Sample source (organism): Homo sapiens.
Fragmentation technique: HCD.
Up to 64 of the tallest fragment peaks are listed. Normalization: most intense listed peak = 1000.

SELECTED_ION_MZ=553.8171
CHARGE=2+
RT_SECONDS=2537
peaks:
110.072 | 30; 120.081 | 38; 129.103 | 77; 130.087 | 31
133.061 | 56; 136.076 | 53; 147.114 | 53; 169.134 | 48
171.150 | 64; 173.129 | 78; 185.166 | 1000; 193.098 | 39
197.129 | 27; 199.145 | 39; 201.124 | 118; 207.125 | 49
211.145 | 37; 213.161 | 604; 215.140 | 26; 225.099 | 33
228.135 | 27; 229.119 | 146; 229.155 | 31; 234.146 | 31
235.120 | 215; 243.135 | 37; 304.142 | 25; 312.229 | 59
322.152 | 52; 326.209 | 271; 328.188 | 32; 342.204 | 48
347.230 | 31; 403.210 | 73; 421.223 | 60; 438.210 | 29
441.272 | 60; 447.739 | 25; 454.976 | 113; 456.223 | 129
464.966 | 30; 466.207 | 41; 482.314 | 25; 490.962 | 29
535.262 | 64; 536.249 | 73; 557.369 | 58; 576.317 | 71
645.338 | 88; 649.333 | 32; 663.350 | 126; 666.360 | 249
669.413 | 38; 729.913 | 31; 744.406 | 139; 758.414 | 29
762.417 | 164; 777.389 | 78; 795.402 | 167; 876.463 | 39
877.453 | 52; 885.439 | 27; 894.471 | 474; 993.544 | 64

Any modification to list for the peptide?
No, none.

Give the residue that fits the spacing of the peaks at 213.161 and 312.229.
Here the gap is 99.068, a match for valine (V) with its residue mass of 99.068.

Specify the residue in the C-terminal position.
Asparagine, written N.

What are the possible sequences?
1. IVVELPHSVN (prob. 0.99)

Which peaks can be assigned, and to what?
| m/z | ion |
|---|---|
| 110.072 | imm H |
| 133.061 | y1+ |
| 171.150 | VV-CO internal |
| 185.166 | a2+ |
| 199.145 | VV internal |
| 201.124 | VE-CO internal |
| 207.125 | PH-CO internal |
| 211.145 | LP internal |
| 213.161 | b2+ |
| 215.140 | EL-CO internal |
| 225.099 | HS internal |
| 229.119 | VE internal |
| 235.120 | PH internal |
| 243.135 | EL internal |
| 304.142 | PHS-H2O internal |
| 312.229 | b3+ |
| 322.152 | PHS internal |
| 328.188 | VVE internal |
| 342.204 | VEL internal |
| 421.223 | PHSV internal |
| 438.210 | y4-H2O+ |
| 441.272 | b4+ |
| 447.739 | y8++ |
| 456.223 | y4+ |
| 535.262 | y5-H2O+ |
| 536.249 | y5-NH3+ |
| 649.333 | y6-NH3+ |
| 666.360 | y6+ |
| 777.389 | y7-H2O+ |
| 795.402 | y7+ |
| 876.463 | y8-H2O+ |
| 877.453 | y8-NH3+ |
| 894.471 | y8+ |
| 993.544 | y9+ |

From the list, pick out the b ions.
b2, b3 and b4.

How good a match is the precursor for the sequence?
Since the calculated m/z is 553.8139, the error works out to +5.9 ppm.

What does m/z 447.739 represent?
Identity of m/z 447.739: y8++ - the last 8 residues (VELPHSVN), charge 2+.

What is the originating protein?
Prostaglandin reductase 3 (PTGR3, Q8N4Q0), residues 365 to 374.